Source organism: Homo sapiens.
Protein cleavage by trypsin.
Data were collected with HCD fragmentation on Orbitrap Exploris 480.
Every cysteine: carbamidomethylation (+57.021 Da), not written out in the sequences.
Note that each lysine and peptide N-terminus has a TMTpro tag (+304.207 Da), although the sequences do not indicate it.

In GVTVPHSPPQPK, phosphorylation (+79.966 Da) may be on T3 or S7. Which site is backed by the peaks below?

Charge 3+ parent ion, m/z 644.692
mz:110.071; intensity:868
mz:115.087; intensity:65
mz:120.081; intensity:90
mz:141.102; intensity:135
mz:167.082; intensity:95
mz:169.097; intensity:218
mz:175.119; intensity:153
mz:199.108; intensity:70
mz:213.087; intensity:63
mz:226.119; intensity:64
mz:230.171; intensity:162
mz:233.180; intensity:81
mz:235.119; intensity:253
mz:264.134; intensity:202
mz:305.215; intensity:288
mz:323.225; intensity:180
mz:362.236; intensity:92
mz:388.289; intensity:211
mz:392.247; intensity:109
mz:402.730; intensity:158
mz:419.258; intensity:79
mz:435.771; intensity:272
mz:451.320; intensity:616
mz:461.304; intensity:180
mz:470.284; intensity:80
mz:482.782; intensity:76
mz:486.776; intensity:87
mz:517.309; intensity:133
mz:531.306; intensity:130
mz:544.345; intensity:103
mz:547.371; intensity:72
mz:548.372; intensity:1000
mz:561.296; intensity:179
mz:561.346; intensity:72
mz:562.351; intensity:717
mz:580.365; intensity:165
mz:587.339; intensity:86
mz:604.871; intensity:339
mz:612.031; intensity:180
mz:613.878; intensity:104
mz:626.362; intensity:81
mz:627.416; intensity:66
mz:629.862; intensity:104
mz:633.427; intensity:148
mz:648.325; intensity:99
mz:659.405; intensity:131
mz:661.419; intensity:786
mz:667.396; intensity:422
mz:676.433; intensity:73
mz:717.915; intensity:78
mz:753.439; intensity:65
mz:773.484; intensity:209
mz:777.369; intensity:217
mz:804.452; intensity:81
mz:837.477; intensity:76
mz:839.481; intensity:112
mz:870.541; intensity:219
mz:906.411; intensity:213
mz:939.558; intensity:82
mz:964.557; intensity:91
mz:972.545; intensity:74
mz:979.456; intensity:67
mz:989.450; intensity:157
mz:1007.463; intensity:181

S7 accounts for b3+ at 562.351 and b4+ at 661.419, which T3 cannot do. site: S7 | peptide: GVTVPHS[Phospho]PPQPK.

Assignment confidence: 99%
Assignments: 110.071 -> immonium H, 226.119 -> internal PQ, 235.119 -> internal PH, 305.215 -> intact tag, 362.236 -> b1+, 435.771 -> y5++, 451.320 -> y1+, 461.304 -> b2+, 470.284 -> y6-H3PO4++, 482.782 -> b7-H3PO4++, 531.306 -> b8-H3PO4++, 544.345 -> b3-H2O+, 548.372 -> y2+, 562.351 -> b3+, 587.339 -> y8-H3PO4++, 612.031 -> prec-H3PO4+++, 633.427 -> a4+, 659.405 -> y3-NH3+, 661.419 -> b4+, 676.433 -> y3+, 773.484 -> y4+, 870.541 -> y5+, 939.558 -> y6-H3PO4+, 964.557 -> b7-H3PO4+